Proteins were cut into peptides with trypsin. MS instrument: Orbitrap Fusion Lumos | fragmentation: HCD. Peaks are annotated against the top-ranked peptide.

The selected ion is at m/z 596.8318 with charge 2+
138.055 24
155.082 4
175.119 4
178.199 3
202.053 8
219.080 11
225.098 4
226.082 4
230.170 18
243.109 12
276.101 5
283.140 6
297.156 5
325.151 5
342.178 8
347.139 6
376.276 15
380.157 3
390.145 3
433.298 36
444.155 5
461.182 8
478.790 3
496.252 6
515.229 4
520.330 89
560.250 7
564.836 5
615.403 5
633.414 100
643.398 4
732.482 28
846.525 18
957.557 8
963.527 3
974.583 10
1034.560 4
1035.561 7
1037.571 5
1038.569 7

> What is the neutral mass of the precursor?
1191.649 Da [(m/z − 1.00728) × 2].

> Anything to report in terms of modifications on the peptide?
Yes, it is modified: oxidation on M2 and a TMT 6/10/11-plex tag on K9.

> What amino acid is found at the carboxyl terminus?
Residue: lysine (K).

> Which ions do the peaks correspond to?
{"376.276": "y1", "433.298": "y2", "520.330": "y3", "633.414": "y4", "732.482": "y5", "846.525": "y6", "974.583": "y7", "219.080": "b2", "347.139": "b3", "461.182": "b4", "560.250": "b5", "615.403": "y4-H2O", "957.557": "y7-NH3", "478.790": "y7-H2O^2+", "155.082": "b2-CH4SO", "283.140": "b3-CH4SO", "444.155": "b4-NH3", "496.252": "b5-CH4SO", "564.836": "p-CH4SO^2+", "243.109": "internal-QN", "276.101": "internal-M(+15.99)Q", "342.178": "internal-QNV", "390.145": "internal-M(+15.99)QN", "230.170": "whole tag"}

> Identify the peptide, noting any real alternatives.
AM(+15.99)QNVLSGK(+229.16) (confident)

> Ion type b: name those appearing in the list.
b2, b3, b4 and b5.

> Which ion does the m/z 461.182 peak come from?
m/z 461.182 is identified as b4, representing the first 4 residues (AMQN), charge 1+.

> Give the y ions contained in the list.
y1, y2, y3, y4, y5, y6 and y7.